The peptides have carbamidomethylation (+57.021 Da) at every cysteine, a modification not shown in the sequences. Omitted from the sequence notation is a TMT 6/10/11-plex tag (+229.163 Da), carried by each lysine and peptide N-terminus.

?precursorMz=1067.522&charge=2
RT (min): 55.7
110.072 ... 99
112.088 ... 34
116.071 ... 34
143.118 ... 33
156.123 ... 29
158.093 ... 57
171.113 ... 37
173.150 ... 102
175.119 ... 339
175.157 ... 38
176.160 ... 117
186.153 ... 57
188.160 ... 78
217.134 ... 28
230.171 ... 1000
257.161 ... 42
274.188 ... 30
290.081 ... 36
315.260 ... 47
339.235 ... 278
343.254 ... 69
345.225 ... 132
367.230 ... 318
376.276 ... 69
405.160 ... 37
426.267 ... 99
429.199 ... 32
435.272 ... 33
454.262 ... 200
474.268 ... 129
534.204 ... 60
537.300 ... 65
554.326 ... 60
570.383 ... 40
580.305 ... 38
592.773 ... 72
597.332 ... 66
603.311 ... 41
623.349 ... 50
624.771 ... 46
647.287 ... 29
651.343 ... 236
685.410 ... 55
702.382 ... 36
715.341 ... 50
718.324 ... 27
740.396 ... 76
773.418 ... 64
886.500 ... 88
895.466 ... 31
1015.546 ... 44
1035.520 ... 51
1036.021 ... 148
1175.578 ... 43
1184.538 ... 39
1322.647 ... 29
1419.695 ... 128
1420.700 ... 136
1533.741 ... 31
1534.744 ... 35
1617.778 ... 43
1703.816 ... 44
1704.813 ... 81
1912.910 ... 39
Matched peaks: y(1) at 175.119, y(2) at 274.188, y(3) at 345.225, y(4) at 474.268, y(5) at 603.311, y(6) at 702.382, y(7) at 773.418, y(8) at 886.500, y(9) at 1015.546, y(10) at 1175.578, y(11) at 1322.647, y(12) at 1419.695, y(13) at 1533.741, b(1) at 367.230, b(2) at 454.262, b(4) at 715.341, b(8)++ at 624.771, y(1)-NH3 at 158.093, y(2)-NH3 at 257.161, y(15)-CH4SO at 1703.816, b(3)-CH4SO at 537.300, b(4)-CH4SO at 651.343, b(6)-CH4SO at 895.466, b(8)-CH4SO at 1184.538, a(1) at 339.235, a(2) at 426.267, parent-CH4SO++ at 1035.520, int AV-CO at 143.118, int AV at 171.113, int CE at 290.081, int PFC at 405.160, int AVEE at 429.199, int PFCE at 534.204, int PFCEI at 647.287, int PFCEIA at 718.324, immonium H at 110.072, immonium R-NH3 at 112.088, cleaved tag at 230.171, y(12) isotope at 1420.700, y(13) isotope at 1534.744, y(15)-CH4SO isotope at 1704.813
Top hit: HSM(+15.99)NPFCEIAVEEAVR (99%)
PTMs: oxidation on M3 | Monoisotopic mass: 2133.0186 Da | Intensity explained: 76% | Cleavages seen: 15 of 15 | Neutral mass: 2133.029 Da

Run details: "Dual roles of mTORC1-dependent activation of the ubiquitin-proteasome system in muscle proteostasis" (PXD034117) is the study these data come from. Source species: Mus musculus. Peptides were generated by digestion with trypsin. For these measurements the instrument was Q Exactive HF.